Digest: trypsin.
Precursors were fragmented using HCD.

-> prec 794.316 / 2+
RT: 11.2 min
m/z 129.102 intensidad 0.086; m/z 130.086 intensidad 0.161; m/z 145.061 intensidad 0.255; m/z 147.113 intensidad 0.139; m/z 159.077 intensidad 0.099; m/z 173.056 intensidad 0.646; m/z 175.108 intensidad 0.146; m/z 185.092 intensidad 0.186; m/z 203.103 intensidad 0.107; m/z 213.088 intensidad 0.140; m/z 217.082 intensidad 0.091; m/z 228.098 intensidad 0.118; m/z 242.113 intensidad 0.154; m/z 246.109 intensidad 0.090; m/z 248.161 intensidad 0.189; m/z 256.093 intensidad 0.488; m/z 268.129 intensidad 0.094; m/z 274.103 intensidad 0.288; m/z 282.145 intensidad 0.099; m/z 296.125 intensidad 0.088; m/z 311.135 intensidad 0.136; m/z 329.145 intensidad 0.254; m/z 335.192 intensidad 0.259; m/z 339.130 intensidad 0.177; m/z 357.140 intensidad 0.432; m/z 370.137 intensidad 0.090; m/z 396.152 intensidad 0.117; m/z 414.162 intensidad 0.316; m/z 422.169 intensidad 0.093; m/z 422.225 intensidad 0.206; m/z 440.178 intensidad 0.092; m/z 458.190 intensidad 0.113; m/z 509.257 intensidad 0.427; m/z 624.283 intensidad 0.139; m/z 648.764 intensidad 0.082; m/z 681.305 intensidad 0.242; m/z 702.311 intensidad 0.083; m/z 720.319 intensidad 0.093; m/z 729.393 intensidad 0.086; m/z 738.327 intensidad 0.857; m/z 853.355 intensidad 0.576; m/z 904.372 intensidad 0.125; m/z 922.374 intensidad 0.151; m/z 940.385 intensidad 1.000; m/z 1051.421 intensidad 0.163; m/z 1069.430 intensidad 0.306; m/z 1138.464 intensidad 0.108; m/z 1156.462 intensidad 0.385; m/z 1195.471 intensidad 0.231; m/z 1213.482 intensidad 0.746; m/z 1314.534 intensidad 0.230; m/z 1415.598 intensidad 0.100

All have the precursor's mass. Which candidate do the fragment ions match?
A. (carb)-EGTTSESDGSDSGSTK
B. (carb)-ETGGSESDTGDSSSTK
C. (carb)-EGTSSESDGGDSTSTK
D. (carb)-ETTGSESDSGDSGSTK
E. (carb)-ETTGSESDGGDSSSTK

Option E. Matched fragment ions of the b and y series: 11 for A, 11 for B, 5 for C, 13 for D and 16 for E.

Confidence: 0.99
Peak assignments: y1 147.113 | y2 248.161 | y3 335.192 | y4 422.225 | y5 509.257 | y6 624.283 | y7 681.305 | y8 738.327 | y9 853.355 | y10 940.385 | y11 1069.430 | y12 1156.462 | y13 1213.482 | y14 1314.534 | b1 173.056 | b2 274.103 | y1-H2O 129.102 | y1-NH3 130.086 | y8-H2O 720.319 | y10-H2O 922.374 | y11-H2O 1051.421 | y13-H2O 1195.471 | y14-H2O++ 648.764 | b2-H2O 256.093 | b3-H2O 357.140 | b4-H2O 414.162 | a1 145.061 | a2 246.109 | internal TG 159.077 | internal TT-CO 175.108 | internal TT-H2O 185.092 | internal TT 203.103 | internal SE 217.082